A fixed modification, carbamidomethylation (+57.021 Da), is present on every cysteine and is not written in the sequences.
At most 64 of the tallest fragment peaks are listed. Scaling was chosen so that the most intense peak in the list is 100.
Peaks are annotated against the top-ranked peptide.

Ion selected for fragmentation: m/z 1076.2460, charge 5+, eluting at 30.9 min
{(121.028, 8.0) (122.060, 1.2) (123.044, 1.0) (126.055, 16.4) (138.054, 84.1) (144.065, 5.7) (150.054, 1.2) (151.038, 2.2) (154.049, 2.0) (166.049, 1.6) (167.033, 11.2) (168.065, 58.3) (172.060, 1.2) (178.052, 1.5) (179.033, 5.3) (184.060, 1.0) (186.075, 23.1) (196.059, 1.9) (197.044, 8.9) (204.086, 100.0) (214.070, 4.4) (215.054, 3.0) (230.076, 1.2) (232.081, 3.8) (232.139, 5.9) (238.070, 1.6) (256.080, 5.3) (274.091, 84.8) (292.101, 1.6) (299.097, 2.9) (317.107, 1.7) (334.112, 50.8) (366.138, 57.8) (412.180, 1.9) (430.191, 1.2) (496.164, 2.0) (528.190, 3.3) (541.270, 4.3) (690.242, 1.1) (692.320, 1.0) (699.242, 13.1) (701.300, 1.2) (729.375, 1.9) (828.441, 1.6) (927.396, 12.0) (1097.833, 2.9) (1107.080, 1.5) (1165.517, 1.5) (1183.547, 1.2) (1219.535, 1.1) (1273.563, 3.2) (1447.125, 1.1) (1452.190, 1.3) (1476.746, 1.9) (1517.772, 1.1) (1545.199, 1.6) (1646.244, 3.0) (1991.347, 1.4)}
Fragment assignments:
232.139: y2 +GR
541.270: y5 +PPD
701.300: y6 +C
927.396: y8 +PE
230.076: b2 +DN
317.107: b3 +S
430.191: b4 +I
692.320: b6 +YV
299.097: b3-H2O
412.180: b4-H2O
138.054: oxonium HexNAc fragment
144.065: oxonium HexNAc fragment
168.065: oxonium HexNAc-2H2O
186.075: oxonium HexNAc-H2O
204.086: oxonium HexNAc
274.091: oxonium NeuAc-H2O
292.101: oxonium NeuAc
366.138: oxonium HexHexNAc
528.190: oxonium Hex2HexNAc
1097.833: Y1+++
1165.517: Y2+++
1219.535: Y3+++
1273.563: Y4+++
1646.244: Y1++
Sequence: DNSIYVVANIGDKKPCNASDPECPPDGR carrying about 2288 Da of N-glycan of unsettled composition, taking the precursor as the M+1 isotope peak - 90%

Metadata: The sample analysed here came from Equus caballus. Conditions of this sample: material: pregnant mare serum gonadotropin product; product: company A. Protease for the digest: trypsin. The peptides were measured on Q Exactive.